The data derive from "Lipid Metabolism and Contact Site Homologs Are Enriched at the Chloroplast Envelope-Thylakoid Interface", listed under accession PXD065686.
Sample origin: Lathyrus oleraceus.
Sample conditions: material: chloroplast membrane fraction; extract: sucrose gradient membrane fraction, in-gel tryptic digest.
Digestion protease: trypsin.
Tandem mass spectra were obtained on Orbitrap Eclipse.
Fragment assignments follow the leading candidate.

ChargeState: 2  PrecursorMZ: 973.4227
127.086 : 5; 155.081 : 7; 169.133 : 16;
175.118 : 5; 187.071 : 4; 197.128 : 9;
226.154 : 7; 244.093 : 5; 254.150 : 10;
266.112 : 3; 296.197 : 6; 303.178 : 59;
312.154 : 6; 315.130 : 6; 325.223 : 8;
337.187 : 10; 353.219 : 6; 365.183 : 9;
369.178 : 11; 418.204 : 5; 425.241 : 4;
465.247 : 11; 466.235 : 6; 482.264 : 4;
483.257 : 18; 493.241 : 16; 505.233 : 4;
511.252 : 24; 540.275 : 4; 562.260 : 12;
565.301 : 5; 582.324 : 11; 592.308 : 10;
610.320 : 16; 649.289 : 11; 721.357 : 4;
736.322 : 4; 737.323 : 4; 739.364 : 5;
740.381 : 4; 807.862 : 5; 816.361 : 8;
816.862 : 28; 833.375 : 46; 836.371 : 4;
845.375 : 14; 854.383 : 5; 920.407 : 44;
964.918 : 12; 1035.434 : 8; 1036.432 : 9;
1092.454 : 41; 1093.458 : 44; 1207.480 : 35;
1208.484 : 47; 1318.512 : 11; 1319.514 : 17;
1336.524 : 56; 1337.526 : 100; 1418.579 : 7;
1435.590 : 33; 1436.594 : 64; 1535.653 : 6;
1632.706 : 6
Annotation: {"y1": 175.12, "y2": 303.18, "y3": 418.20, "y4": 505.23, "y5": 562.26, "y6": 649.29, "y7": 736.32, "y8": 833.38, "y9": 920.41, "y10": 1035.43, "y11": 1092.45, "y12": 1207.48, "y13": 1336.52, "y14": 1435.59, "y16 2+": 816.36, "b4": 315.13, "b6": 511.25, "b7": 610.32, "b8": 739.36, "b9": 854.38, "y13-H2O": 1318.51, "b6-H2O": 493.24, "b7-H2O": 592.31, "b8-H2O": 721.36, "b9-H2O": 836.37, "a6": 483.26, "a7": 582.32, "int. GP-CO": 127.09, "int. GP": 155.08, "int. PV-CO": 169.13, "int. GE": 187.07, "int. PV": 197.13, "int. DQ": 244.09, "int. GPV": 254.15, "int. PVV": 296.20, "int. GPVV": 353.22, "int. PVVE": 425.24, "y10 isotope": 1036.43, "y11 isotope": 1093.46, "y12 isotope": 1208.48}
Suggested sequence: AGEGPVVEDGDSPSSGSDQR
Probability: 99%
Could also be: n/a
Mods: none
Elemental formula: C76H120N24O36
Calculated monoisotopic mass: 1944.8297 Da
Mass error: +0.6 ppm
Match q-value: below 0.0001
Stretches of unproven order: A1-G4, P5-V6